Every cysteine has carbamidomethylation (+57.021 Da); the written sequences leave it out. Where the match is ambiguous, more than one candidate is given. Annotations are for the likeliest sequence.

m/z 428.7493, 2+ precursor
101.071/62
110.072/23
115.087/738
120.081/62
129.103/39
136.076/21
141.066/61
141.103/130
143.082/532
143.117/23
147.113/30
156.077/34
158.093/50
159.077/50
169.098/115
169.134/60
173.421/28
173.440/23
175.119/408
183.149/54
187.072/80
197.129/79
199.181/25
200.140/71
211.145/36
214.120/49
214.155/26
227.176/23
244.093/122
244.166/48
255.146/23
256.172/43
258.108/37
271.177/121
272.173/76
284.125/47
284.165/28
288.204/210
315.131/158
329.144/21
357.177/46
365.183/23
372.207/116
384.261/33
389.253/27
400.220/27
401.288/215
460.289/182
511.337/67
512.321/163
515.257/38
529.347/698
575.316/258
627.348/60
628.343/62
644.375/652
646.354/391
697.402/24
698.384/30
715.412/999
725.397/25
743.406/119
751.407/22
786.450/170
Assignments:
y(1) +R	175.119
y(2) +L	288.204
y(3) +T	389.253
y(4) +A	460.289
y(5) +D	575.316
y(6) +A	646.354
y(7) +P	743.406
y(7) 2+	372.207
b(2) +LP	211.145
y(1)-NH3	158.093
y(2)-NH3	271.177
y(6)-H2O	628.343
y(7)-H2O	725.397
a(2)	183.149
int ADA	258.108
int PAD	284.125
Match: LPADATLR (99%)
Formula: C37H65N11O12
Theoretical neutral mass: 855.4814 Da
Explained intensity: 26%
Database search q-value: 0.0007
Another precursor seems to contribute: AAADQILR [z=2] - b(2) 143.082, b(3) 214.120, b(4) 329.144, y(3) 401.288, y(4) 529.347, y(5) 644.375, y(6) 715.412, y(7) 786.450

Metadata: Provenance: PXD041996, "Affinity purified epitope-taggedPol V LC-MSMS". organism=Arabidopsis thaliana. Sample details: strain: T87 cell line; material: cultured cells; genotype: stably expressing 3xFLAG-10xHis-NRPE1 and GFP; extract: anti-FLAG affinity purified Pol V complex; medium: JPL3 medium. Protein digestion was performed with trypsin. The instrument in this experiment was Q Exactive; ions were fragmented by HCD.